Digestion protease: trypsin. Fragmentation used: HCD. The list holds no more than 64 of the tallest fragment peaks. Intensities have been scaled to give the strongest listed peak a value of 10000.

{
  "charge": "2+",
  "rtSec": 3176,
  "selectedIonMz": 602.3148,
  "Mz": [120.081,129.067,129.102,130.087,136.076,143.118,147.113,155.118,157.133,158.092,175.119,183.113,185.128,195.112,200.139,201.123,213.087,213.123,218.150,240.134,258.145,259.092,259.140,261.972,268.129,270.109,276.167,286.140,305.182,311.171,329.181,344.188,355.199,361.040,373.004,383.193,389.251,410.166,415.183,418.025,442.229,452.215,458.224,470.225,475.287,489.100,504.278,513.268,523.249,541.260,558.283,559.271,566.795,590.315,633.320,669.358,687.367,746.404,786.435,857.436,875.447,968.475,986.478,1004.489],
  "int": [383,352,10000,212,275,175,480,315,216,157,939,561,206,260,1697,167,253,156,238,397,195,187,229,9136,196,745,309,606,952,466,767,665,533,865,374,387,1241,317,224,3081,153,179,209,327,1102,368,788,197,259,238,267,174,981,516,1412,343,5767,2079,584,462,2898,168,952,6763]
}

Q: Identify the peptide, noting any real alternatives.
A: {"AKEELEDLTR": "secure"}

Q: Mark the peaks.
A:
* 1004.489 = y8
* 875.447 = y7
* 746.404 = y6
* 200.139 = b2
* 633.320 = y5
* 389.251 = y3
* 566.795 = y9++
* 986.478 = y8-H2O
* 175.119 = y1
* 504.278 = y4
* 329.181 = b3
* 183.113 = b2-NH3
* 311.171 = b3-H2O
* 857.436 = y7-H2O
* 276.167 = y2
* 558.283 = y9-NH3++
* 259.140 = y2-NH3
* 458.224 = b4
* 158.092 = y1-NH3